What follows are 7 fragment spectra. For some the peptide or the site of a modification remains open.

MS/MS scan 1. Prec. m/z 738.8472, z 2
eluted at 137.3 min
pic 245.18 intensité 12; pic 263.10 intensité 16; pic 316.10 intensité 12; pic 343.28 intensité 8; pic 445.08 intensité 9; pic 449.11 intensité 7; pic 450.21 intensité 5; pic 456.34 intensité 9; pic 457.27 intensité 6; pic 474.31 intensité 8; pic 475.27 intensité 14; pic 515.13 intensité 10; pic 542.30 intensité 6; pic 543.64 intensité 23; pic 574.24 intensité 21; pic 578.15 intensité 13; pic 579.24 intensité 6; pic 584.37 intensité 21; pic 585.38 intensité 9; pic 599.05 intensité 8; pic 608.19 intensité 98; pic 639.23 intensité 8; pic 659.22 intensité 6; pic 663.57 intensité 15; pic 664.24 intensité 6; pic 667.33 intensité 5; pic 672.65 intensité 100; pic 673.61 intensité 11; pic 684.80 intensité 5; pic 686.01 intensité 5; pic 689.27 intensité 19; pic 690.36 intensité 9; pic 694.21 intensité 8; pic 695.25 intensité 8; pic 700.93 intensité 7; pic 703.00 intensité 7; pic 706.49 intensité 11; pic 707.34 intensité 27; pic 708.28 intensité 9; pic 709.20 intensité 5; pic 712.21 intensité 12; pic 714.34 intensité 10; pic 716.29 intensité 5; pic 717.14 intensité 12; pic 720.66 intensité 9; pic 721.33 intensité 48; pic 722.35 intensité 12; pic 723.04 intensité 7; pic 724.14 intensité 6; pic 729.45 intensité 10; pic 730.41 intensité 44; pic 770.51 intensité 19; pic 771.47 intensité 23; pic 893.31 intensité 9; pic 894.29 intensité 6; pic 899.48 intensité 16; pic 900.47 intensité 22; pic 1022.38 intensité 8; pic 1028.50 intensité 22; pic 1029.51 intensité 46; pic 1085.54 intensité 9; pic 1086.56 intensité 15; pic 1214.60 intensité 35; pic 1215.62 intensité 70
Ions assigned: b9 = 1214.60, y6 = 707.34, b7 = 1028.50, b3 = 584.37, b5 = 770.51, b6 = 899.48, y2 = 263.10, y5 = 578.15, b3 M+1 = 585.38, b2 = 456.34, b8 = 1085.54, y8 = 893.31, y6 M+1 = 708.28, b1 = 343.28, y4 = 449.11, y5 M+1 = 579.24, y8 M+1 = 894.29
Proposed peptides:
1. (tmt)-LLQGEEEGEED (0.99)

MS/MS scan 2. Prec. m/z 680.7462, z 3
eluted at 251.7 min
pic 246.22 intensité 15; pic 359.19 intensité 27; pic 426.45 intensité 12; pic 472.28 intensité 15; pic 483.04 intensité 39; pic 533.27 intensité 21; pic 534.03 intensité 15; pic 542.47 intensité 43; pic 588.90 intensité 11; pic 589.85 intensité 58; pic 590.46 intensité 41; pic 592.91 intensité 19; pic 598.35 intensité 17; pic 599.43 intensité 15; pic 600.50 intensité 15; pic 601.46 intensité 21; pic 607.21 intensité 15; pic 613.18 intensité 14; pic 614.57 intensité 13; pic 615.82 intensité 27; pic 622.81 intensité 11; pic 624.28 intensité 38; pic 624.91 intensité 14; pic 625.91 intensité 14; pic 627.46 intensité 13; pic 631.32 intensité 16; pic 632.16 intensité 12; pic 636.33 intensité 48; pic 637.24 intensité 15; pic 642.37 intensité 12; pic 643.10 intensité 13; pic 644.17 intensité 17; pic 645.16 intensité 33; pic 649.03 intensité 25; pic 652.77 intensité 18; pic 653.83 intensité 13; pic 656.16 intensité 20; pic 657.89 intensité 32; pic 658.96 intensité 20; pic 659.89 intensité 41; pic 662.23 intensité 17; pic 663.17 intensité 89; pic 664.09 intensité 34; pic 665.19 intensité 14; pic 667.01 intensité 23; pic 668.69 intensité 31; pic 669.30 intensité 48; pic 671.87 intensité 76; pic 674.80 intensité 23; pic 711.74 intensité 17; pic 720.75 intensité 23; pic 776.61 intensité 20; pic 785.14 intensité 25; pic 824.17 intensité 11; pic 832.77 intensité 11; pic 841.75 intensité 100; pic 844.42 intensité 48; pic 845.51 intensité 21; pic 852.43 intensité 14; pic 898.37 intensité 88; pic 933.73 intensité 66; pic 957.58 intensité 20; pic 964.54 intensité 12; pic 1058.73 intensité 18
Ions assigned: b14^2+ = 841.75, b15^2+ = 898.37, b16^2+ = 933.73, b10-H2O^2+ = 589.85, y7 = 844.42, b9^2+ = 542.47, b8-H2O^2+ = 483.04, y3 = 359.19, b13^2+ = 785.14, b12^2+ = 720.75, p-H2O^3+ = 674.80, y7 M+1 = 845.51, y5 = 601.46, b11^2+ = 656.16, y8 = 957.58, y9 = 1058.73, b4 = 598.35, y4 = 472.28, y2 = 246.22
Proposed peptides:
1. (tmt)-LLAAIASLTLNEEILAR (0.90)

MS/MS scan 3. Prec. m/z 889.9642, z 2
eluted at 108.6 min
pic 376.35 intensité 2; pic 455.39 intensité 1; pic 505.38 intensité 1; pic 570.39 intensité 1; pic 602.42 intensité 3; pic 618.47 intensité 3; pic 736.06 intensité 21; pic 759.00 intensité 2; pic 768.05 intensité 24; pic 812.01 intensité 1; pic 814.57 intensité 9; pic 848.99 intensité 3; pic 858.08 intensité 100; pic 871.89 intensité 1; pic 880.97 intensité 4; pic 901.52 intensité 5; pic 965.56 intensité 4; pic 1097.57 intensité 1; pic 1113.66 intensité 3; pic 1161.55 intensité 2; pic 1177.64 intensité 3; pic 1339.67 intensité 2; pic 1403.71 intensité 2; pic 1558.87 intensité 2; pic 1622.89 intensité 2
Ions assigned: p-H2O^2+ = 880.97, y3 = 618.47, y1 = 376.35, b8 = 1161.55, b3-H2O = 570.39, y2 = 505.38
Proposed peptides:
1. (tmt)-EDNDDIVMLEK(tmt) (0.75)

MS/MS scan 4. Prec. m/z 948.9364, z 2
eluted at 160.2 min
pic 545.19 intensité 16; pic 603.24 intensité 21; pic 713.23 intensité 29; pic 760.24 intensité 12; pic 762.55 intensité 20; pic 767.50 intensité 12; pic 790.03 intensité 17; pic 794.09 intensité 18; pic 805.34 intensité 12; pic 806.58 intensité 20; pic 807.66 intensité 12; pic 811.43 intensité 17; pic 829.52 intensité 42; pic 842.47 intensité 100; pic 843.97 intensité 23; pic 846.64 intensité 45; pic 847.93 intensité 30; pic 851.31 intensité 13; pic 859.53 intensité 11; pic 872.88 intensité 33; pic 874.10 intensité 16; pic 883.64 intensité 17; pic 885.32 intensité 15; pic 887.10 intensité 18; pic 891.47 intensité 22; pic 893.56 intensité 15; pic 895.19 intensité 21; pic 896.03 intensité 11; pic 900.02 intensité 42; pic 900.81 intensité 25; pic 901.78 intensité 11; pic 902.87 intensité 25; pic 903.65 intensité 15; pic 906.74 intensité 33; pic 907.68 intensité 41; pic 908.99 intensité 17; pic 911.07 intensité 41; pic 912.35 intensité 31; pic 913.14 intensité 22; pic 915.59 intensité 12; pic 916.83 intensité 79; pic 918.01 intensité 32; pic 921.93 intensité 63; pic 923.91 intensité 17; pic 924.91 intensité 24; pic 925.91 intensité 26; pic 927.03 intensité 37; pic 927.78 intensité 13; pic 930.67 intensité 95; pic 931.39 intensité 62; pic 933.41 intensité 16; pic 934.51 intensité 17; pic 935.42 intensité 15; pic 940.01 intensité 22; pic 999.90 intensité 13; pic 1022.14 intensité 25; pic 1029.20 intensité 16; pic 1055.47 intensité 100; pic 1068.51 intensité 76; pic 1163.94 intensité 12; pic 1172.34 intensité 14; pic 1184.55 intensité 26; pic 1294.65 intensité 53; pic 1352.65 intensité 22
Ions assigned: b6 = 842.47, y9 = 1055.47, b8 = 1068.51, b10 = 1294.65, y7 = 829.52, y10 = 1184.55, p-H2O^2+ = 940.01, y12 = 1352.65, y5 = 603.24, y7-H2O = 811.43, b3 = 545.19
Proposed peptides:
1. (tmt)-GEEPAEPEPEPTEAW (0.80)

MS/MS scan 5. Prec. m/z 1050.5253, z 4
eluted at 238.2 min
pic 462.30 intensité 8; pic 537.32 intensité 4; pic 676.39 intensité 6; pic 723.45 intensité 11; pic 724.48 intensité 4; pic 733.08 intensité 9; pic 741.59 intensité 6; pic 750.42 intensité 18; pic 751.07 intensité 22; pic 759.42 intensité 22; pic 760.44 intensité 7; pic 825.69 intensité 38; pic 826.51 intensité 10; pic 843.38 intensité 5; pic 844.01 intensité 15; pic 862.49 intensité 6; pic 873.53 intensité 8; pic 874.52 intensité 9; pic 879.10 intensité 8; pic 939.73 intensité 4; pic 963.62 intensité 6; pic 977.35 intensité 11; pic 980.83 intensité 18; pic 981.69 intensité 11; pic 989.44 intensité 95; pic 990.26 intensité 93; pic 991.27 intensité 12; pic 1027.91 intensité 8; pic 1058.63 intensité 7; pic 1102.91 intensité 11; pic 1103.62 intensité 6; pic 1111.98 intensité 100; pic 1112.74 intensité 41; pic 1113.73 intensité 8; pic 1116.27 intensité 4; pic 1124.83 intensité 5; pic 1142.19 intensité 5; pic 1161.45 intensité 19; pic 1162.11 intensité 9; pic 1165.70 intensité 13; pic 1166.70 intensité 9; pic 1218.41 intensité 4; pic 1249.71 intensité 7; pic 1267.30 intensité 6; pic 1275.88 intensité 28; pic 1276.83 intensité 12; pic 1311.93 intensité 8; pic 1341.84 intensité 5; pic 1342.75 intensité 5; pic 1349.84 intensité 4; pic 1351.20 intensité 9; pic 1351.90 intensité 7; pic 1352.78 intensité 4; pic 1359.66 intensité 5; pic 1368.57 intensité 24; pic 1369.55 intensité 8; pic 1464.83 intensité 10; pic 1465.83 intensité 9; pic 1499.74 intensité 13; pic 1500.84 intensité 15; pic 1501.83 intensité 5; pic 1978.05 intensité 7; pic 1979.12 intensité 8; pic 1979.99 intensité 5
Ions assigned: y21^2+ = 1111.98, b16^2+ = 989.44, b13^2+ = 825.69, y24^2+ = 1275.88, y26^2+ = 1368.57, y7 = 759.42, y22^2+ = 1161.45, y14^2+ = 750.42, y14 M+1 = 1500.84, y14 = 1499.74, b9 = 1165.70, y18^2+ = 977.35, y21-H2O^2+ or y21-NH3^2+ = 1102.91, b11 = 1464.83, b11^2+ = 733.08, b9 M+1 = 1166.70, b11 M+1 = 1465.83, b16 M+1 = 1979.12, y16^2+ = 879.10, y19^2+ = 1027.91, y8 = 873.53, y7 M+1 = 760.44, b10 = 1351.90, b16 = 1978.05, y10 = 1058.63, b7 = 963.62, b6 = 862.49, y15^2+ = 843.38, b23-H2O^2+ = 1341.84, b10 M+1 = 1352.78
Proposed peptides:
1. (tmt)-LFATEATSDWLNANN(deam)VPATPVAWPSQEGQNPSLSSIR (0.30)
2. (tmt)-LFATEATSDWLNAN(deam)NVPATPVAWPSQEGQNPSLSSIR (0.30)
3. (tmt)-LFATEATSDWLN(deam)ANNVPATPVAWPSQEGQNPSLSSIR (0.15)
4. (tmt)-LFATEATSDWLNANNVPATPVAWPSQ(deam)EGQNPSLSSIR (0.05)
Same sequence; the site is what is uncertain.

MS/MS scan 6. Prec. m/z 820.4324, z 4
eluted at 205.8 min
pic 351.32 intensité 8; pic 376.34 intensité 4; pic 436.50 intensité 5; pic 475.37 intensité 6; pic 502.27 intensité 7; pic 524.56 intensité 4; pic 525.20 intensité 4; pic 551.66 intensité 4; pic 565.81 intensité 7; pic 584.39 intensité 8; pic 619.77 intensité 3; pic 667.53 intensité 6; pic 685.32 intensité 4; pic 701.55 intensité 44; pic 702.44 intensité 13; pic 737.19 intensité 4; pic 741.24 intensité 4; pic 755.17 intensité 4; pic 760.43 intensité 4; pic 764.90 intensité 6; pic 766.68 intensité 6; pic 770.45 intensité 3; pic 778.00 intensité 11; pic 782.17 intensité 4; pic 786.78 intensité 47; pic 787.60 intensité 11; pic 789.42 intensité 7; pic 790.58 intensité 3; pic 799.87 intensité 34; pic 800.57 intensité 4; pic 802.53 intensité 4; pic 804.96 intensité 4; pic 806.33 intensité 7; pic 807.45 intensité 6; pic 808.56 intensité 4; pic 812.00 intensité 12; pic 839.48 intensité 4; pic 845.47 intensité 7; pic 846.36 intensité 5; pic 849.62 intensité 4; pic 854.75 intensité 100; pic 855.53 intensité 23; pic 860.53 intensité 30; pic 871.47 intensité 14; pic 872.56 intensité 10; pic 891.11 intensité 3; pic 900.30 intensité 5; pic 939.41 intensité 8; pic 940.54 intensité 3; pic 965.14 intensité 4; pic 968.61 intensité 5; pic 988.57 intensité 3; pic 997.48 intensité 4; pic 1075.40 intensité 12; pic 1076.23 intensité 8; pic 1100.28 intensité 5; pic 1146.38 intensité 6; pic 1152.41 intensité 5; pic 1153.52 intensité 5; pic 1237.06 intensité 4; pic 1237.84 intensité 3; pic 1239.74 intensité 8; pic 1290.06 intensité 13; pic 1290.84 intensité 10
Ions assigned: b13^2+ = 854.75, y9^2+ = 786.78, y4 = 701.55, y4 M+1 = 702.44, b18^2+ = 1290.06, b6 = 939.41, y2 = 475.37, y5 = 802.53, y1 = 376.34, y6 = 988.57, b6 M+1 = 940.54
Proposed peptides:
1. (tmt)-C(cam)FSIDSPDSLENIPEK(tmt)WTPEVK(tmt) (0.90)

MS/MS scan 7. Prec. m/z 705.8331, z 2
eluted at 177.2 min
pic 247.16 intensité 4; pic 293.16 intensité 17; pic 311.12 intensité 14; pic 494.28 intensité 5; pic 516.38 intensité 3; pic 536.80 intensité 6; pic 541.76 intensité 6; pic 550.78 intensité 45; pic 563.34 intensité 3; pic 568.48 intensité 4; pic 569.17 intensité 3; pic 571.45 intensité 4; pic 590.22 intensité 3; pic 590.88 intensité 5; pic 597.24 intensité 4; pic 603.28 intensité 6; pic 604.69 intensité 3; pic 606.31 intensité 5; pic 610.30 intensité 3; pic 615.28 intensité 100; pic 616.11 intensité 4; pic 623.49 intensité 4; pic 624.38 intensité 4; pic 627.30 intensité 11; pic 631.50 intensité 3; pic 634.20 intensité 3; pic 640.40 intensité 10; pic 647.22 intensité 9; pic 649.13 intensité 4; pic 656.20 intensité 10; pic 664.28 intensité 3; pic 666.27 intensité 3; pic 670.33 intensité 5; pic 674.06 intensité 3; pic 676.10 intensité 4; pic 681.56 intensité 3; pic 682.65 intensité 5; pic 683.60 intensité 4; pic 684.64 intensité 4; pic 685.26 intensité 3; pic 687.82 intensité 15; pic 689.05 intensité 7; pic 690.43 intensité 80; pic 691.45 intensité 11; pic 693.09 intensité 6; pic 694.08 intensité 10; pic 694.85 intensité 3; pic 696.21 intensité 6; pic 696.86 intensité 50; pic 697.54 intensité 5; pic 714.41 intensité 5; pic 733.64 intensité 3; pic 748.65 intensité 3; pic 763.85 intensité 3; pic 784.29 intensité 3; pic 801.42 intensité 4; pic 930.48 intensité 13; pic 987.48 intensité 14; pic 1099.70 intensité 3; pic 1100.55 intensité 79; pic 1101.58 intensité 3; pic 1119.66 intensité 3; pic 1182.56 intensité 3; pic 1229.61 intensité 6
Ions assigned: p-H2O^2+ = 696.86, b6-H2O = 930.48, b3 = 627.30, b4-H2O = 696.21, b4 = 714.41, y2 = 247.16, b5 = 801.42, y7 = 784.29
Proposed peptides:
1. (tmt)-SYFSSFTDDI (0.55)

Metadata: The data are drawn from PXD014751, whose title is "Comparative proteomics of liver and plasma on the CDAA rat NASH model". Origin (species): Rattus norvegicus. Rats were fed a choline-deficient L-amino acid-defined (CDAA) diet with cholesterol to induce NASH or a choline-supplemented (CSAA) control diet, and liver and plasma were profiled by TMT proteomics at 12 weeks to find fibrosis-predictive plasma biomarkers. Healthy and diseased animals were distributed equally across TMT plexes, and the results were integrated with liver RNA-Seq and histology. Experimental condition: strain: Han Wistar (RjHan:WI); time: 12 weeks on diet; diet: CDAA and CSAA animals mixed in one TMT plex. Protease: trypsin. The mass spectrometer used was Orbitrap Fusion Lumos, with CID as the fragmentation method. Expect fragment mass errors of up to 0.5 m/z.